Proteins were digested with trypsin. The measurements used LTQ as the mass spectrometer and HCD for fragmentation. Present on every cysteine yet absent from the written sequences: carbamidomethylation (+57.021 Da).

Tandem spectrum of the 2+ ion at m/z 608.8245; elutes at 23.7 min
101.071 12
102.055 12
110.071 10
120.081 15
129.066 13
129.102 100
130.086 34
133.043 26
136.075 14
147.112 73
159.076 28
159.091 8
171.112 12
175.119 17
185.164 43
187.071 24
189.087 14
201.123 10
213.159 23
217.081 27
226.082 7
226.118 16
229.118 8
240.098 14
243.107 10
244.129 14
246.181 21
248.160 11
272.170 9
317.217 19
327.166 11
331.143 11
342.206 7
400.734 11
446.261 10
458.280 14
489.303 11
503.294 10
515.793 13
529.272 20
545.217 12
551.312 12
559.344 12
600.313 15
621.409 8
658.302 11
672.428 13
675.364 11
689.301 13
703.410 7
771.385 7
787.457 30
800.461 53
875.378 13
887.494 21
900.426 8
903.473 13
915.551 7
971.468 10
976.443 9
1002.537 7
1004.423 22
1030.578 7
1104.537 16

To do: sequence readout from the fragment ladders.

Neutral precursor mass: 1215.634 Da, from m/z 608.8245 at charge 2+.

y ladder (C-terminus first), start = water + proton (19.018):
y1 147.112: +128.094 = K
y2 246.181: +99.069 = V
y3 317.217: +71.036 = A
y4 446.261: +129.044 = E
y5 559.344: +113.083 = L/I
y6 672.428: +113.084 = L/I
y7 787.457: +115.029 = D
y8 915.551: +128.094 = K
y9 1030.578: +115.027 = D
Whole peptide (MH+) minus the last y ion: 186.06 = a gap that could be W, or A + D, or E + G

b ladder, starting at 1.007 for a proton, read from the N-terminus:
b ion 187.071: +186.064 = a gap that could be W, or A + D, or E + G
b ion 545.217: +358.146 = a gap, not read here
b ion 658.302: +113.085 = L/I
b ion 771.385: +113.083 = L/I
b ion 900.426: +129.041 = E
b ion 971.468: +71.042 = A
Remaining mass between the last b ion and MH+ - H2O: 227.16 = a gap that could be K + V

These steps get as far as [186.064]DKDLLEAVK, leaving the gaps open. Each L may be isoleucine.

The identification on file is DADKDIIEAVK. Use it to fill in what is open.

Gap 186.064 -> DA (186.064)
Whole peptide: calculated 1215.635 Da, measured 1215.634.

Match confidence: secure, 99%
Ion assignments: imm E (102.055), y(1)-H2O (129.102), y(1)-NH3 (130.086), y(1) (147.112), a(2) (159.076), b(2) (187.071), y(2) (246.181), y(3) (317.217), y(4) (446.261), y(8)^2+ (458.280), y(9)^2+ (515.793), b(5) (545.217), y(10)^2+ (551.312), y(5) (559.344), precursor-NH3^2+ (600.313), b(6) (658.302), y(6) (672.428), b(7) (771.385), y(7) (787.457), b(8) (900.426), y(8) (915.551), b(9) (971.468), y(9) (1030.578)